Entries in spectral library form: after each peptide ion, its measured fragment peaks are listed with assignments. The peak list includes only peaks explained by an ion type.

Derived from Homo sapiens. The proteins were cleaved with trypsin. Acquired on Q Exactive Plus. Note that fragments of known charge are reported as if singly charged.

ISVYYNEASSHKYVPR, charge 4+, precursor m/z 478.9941
(102.055,13) imm. E, (110.072,9) imm. H, (136.076,93) imm. Y, (159.113,41) int SV-CO,
(173.129,20) a2, (175.119,15) y1, (187.108,16) int SV, (201.124,21) b2,
(272.171,15) y2, (282.181,16) b3-H2O, (300.192,8) b3, (350.171,7) int SVY,
(400.233,16) y6++, (435.259,7) a4, (443.747,8) y7++, (463.253,9) b4,
(534.304,23) y4, (538.596,8) y13+++, (662.397,14) y5, (798.877,25) y13-NH3++,
(973.521,70) y8, (1044.558,100) y9, (1155.589,16) y10-H2O, (1173.599,38) y10,
(1270.618,36) y11-NH3, (1287.645,49) y11, (1433.681,28) y12-NH3, (1450.703,55) y12,
(1596.747,9) y13-NH3, (1613.771,68) y13
P(correct): 0.99